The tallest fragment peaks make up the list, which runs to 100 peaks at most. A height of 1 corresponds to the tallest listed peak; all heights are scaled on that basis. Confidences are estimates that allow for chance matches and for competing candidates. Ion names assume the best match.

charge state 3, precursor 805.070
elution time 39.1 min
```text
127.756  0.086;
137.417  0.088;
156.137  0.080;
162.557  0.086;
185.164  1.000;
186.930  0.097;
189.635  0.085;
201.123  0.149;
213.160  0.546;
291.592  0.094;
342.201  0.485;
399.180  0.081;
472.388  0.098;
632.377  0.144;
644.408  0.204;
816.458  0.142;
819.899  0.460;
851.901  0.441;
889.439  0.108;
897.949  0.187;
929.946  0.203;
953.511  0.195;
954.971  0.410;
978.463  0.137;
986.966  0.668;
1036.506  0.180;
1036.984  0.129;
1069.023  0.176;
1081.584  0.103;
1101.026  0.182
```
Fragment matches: 185.164: a2, 213.160: b2, 342.201: b3, 644.408: y6, 816.458: y8, 819.899: y15-CH4SO++, 851.901: y15++, 897.949: y17-CH4SO++, 929.946: y17++, 953.511: y9, 954.971: y18-CH4SO++, 978.463: y18-NH3++, 986.966: y18++, 1036.506: y19++, 1069.023: y20-CH4SO++, 1081.584: y10, 1101.026: y20++
Interpretation: IVEVNGVC(cam)M(ox)EGKQHGDVVSAIR
How sure: high
Also possible: none in contention
Modified residues: carbamidomethylation on C8 and oxidation on M9
Chemical formula: C100H169N31O34S2
Intensity explained: 81%
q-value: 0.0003
Protein's organism: Homo sapiens
Stretches of unproven order: I1-V2, G6-V7, C8-K12, G15-D16, V17-R22

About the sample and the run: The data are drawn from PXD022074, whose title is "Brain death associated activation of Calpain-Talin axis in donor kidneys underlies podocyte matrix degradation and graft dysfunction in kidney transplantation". Derived from Homo sapiens. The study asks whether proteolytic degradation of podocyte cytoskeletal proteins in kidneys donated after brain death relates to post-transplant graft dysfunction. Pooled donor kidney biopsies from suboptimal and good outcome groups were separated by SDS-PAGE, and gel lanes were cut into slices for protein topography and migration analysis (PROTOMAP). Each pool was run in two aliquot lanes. Conditions of this sample: run type: fraction series; material: kidney cortex biopsy, pooled; fraction: gel slice 14. Digest: trypsin. Which instrument? Q Exactive HF.